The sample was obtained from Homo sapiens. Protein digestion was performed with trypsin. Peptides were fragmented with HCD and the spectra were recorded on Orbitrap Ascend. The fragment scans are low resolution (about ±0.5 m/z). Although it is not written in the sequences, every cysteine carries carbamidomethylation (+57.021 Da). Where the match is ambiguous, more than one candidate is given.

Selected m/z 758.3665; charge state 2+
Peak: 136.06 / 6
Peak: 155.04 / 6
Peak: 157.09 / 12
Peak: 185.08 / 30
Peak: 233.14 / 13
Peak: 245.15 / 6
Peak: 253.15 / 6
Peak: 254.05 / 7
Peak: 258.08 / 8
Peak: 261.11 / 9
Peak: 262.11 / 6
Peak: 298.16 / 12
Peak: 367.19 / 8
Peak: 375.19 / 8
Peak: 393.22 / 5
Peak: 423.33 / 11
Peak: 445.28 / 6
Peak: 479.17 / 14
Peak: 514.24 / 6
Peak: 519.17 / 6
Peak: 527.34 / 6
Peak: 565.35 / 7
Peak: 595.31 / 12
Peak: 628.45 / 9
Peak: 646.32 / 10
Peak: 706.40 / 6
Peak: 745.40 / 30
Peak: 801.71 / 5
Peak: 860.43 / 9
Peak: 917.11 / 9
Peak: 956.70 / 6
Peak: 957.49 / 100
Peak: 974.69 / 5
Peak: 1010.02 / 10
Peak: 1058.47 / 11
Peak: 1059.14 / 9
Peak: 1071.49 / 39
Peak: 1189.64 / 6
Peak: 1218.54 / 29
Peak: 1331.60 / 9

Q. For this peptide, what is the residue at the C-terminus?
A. Arginine, symbol R.

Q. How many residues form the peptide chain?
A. Residues: 12.

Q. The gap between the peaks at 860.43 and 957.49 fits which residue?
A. Gap of 97.06 observed, consistent with residue mass 97.05 for proline (P).

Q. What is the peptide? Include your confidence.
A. LALFNPDVCWDR[+10.0083] (prob. 99%)

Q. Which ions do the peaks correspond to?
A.
mz,ion
157.09,a2
185.08,y1 or b2
298.16,b3
445.28,b4
479.17,y7²⁺
527.34,y8-H2O²⁺
628.45,a6
646.32,y4
745.40,y5
860.43,y6
957.49,y7
1071.49,y8
1218.54,y9
1331.60,y10 or b11

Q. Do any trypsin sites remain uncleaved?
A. Missed cleavages: none.